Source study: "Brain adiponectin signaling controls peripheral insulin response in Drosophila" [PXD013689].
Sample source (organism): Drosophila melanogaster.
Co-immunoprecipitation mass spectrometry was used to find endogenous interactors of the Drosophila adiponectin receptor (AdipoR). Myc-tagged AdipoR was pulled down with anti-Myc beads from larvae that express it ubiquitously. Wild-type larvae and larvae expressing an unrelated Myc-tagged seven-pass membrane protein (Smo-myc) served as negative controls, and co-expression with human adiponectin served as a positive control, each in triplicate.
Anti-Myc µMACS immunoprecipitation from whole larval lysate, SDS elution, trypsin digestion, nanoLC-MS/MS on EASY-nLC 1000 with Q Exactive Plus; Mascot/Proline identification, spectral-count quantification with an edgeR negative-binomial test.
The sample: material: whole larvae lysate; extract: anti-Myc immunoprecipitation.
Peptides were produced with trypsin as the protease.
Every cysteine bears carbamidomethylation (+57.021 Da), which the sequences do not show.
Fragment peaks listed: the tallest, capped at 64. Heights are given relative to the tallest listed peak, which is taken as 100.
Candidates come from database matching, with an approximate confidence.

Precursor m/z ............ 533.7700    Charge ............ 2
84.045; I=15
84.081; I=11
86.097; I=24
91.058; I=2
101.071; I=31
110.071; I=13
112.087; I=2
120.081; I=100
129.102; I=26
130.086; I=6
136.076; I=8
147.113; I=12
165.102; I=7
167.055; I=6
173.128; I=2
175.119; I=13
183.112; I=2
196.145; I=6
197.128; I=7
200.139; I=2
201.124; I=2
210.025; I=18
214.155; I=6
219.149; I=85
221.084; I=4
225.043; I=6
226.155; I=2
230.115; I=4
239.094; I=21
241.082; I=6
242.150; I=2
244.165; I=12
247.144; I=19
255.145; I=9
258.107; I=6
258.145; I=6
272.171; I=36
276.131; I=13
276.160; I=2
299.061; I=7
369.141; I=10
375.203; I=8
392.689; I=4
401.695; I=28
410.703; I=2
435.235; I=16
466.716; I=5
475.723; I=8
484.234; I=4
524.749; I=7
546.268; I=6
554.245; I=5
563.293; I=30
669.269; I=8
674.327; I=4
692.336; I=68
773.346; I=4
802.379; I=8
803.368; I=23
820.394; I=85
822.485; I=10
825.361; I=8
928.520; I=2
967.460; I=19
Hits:
* VFQEQYPR - 99%
PTMs: none | Mass error: +1.0 ppm | Observed mass: 1065.525 Da | Order taken from the database: none
Marked peaks: imm F 120.08, y6 820.39, a2 219.15, y5 692.34, y2 272.17, imm Q 101.07, y4 563.29, y6-H2O^2 401.70, y6-NH3 803.37, b2 247.14, y7 967.46, y3 435.24, imm E-H2O 84.05, y1 175.12, y2-NH3 255.15, y6-H2O 802.38, b3 375.20, imm Y 136.08, y7-NH3^2 475.72, y4-NH3 546.27, int QE 258.11, y5-H2O 674.33, y7^2 484.23, int QE-CO 230.12, imm R-NH3 112.09, y6^2 410.70